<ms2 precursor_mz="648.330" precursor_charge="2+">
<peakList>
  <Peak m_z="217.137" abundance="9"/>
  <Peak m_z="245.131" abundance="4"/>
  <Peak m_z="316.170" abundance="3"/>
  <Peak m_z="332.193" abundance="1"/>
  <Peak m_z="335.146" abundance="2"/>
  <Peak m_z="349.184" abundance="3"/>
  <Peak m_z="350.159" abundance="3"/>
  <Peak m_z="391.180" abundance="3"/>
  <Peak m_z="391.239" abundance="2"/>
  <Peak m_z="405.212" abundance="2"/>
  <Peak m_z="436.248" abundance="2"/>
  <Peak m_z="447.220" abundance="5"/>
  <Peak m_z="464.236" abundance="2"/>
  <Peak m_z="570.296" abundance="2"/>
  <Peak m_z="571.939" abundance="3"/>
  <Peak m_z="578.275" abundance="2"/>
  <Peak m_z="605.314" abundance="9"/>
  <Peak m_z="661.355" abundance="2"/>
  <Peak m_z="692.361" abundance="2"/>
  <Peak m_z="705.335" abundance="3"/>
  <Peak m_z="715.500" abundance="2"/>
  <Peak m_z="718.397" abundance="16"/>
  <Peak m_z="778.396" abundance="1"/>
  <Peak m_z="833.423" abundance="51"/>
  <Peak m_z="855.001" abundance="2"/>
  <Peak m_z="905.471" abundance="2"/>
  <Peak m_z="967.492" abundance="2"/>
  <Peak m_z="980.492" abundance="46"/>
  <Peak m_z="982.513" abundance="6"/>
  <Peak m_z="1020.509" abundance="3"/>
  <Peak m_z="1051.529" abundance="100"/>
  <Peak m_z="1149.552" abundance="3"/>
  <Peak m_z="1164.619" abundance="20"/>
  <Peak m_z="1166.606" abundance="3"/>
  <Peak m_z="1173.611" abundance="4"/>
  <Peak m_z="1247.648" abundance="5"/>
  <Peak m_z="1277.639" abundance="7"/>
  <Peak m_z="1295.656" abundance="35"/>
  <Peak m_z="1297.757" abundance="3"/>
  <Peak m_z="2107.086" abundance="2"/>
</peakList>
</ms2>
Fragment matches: {"391.180": "y3 +DEK", "605.314": "y4 +K[hydroxyisobutyryl]", "718.397": "y5 +L", "833.423": "y6 +D", "980.492": "y7 +F", "1051.529": "y8 +A", "1164.619": "y9 +L", "245.131": "b2 +ML", "316.170": "b3 +A", "578.275": "b5 +FD", "905.471": "b7 +LK[hydroxyisobutyryl]", "1020.509": "b8 +D", "1149.552": "b9 +E", "217.137": "a2", "1295.656": "p"}
Hits:
1. MLAFDLK[hydroxyisobutyryl]DEK, 0.90
Explained intensity: 82%
Backbone bonds with an ion: 9 of 9
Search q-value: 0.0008
Termini: one end was not made by the enzyme

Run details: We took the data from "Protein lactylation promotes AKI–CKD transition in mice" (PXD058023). Sample source (organism): Mus musculus. Experimental condition: material: kidney. The protein sample was treated with trypsin for digestion. The mass spectrometer was timsTOF Pro. Fragments with a clear isotope pattern were recalculated as singly charged ions.